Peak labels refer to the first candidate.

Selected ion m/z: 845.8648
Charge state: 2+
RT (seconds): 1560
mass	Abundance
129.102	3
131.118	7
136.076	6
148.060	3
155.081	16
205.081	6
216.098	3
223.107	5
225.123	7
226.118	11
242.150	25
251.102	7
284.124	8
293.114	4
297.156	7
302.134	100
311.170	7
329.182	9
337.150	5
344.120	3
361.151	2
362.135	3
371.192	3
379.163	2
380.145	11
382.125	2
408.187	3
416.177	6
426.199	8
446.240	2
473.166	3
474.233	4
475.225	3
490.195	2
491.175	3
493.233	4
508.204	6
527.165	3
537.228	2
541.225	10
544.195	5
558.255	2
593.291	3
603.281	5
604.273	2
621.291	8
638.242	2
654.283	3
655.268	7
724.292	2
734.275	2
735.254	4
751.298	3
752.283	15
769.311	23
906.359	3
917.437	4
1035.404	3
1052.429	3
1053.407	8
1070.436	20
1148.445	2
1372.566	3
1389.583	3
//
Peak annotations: 302.134 is y3, 242.150 is b2, 1070.436 is y10, 155.081 is int(PG), 380.145 is int(SYE), 226.118 is int(PQ), 541.225 is int(PQAED), 329.182 is b3, 284.124 is y3-H2O, 621.291 is b5, 1053.407 is y10-NH3, 426.199 is int(EPQA), 297.156 is int(PQA), 655.268 is int(PQAEDN), 311.170 is b3-H2O, 251.102 is int(SY), 225.123 is b2-NH3, 136.076 is imm(Y), 508.204 is int(QSYE), 416.177 is y4, 205.081 is y2, 223.107 is int(SY-CO), 603.281 is b5-H2O, 293.114 is int(YE), 917.437 is b8, 474.233 is b4-H2O, 1389.583 is b12, 362.135 is int(SYE-H2O), 473.166 is int(EDNN), 216.098 is int(QS), 344.120 is int(DNN), 1052.429 is y10-H2O, 593.291 is a5, 1372.566 is b12-NH3, 148.060 is y1, 379.163 is int(QSY), 361.151 is int(QSY-H2O)
Likeliest peptide: LQSYEPQAEDNNPGE [confident, 99%]
Bond coverage: 8 of 14; Order not shown by the fragments: L1-Q2, Y4-E5, P6-A8, E9-N11

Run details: The peptides come from proteins digested with trypsin. The spectra were recorded with HCD fragmentation.